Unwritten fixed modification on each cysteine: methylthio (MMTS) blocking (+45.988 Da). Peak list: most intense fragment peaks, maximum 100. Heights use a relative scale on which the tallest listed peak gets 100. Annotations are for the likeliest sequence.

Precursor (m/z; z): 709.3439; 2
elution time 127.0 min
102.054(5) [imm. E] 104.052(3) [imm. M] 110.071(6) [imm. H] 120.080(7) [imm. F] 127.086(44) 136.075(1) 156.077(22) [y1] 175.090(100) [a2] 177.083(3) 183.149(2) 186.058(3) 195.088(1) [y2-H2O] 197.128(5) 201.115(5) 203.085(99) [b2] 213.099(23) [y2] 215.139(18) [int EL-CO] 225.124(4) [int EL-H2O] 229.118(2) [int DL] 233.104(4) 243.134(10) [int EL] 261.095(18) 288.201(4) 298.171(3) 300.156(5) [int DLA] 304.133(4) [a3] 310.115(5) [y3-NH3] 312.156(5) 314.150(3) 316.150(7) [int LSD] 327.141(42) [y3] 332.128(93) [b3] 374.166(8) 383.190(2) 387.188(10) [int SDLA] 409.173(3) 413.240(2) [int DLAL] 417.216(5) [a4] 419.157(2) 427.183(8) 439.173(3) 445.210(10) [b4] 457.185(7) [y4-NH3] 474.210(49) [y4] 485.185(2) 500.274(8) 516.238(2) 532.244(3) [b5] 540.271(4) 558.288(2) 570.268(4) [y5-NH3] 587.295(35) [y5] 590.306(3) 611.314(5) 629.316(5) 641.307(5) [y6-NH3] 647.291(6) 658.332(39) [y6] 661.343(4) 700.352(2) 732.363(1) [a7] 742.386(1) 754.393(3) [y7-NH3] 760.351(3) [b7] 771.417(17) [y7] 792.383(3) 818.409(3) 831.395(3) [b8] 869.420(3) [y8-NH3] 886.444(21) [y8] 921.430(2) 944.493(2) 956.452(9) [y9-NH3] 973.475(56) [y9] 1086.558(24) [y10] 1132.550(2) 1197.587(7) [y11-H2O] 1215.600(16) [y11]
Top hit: AMELSDLALFNGH [0.99]
Error: +1.8 ppm; Share of listed intensity explained: 81%; Termini: one end was not made by the enzyme

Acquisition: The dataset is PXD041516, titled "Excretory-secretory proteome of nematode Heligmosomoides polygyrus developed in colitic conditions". Sampled organism(s): Heligmosomoides polygyrus bakeri. Experimental condition: material: excretory-secretory products; time: L4 stage (6 days post infection). Proteins were cut into peptides with trypsin. Instrument for these spectra: LTQ Orbitrap Elite.